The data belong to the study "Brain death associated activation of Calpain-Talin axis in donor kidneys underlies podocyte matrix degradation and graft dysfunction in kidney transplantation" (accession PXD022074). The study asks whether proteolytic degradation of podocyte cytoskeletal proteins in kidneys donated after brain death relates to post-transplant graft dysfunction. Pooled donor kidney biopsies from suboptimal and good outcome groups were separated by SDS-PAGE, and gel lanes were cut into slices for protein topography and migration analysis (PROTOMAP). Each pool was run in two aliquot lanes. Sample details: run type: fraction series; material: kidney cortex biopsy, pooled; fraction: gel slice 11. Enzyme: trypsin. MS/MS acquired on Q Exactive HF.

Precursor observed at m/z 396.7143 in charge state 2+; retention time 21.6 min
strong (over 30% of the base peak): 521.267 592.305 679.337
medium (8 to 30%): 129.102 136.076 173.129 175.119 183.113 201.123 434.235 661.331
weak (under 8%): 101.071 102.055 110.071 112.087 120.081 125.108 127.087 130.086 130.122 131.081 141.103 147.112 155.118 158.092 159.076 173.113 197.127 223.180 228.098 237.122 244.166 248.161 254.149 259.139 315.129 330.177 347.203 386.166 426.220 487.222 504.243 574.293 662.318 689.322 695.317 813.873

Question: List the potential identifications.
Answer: ISASSATR, probability 0.99

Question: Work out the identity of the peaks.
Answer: 175.12 [y1], 347.20 [y3], 434.24 [y4], 521.27 [y5], 592.31 [y6], 679.34 [y7], 201.12 [b2], 158.09 [y1-NH3], 259.14 [y2-NH3], 330.18 [y3-NH3], 504.24 [y5-NH3], 574.29 [y6-H2O], 661.33 [y7-H2O], 183.11 [b2-H2O], 254.15 [b3-H2O], 173.13 [a2], 244.17 [a3], 131.08 [SA-CO internal], 159.08 [SA internal], 112.09 [immonium R-NH3]

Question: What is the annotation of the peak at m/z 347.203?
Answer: m/z 347.203: y3, the last 3 residues (ATR), charge 1+.

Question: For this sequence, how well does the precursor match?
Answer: The deviation from the calculated m/z of 396.7141 is +0.4 ppm.

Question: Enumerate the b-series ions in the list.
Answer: b2.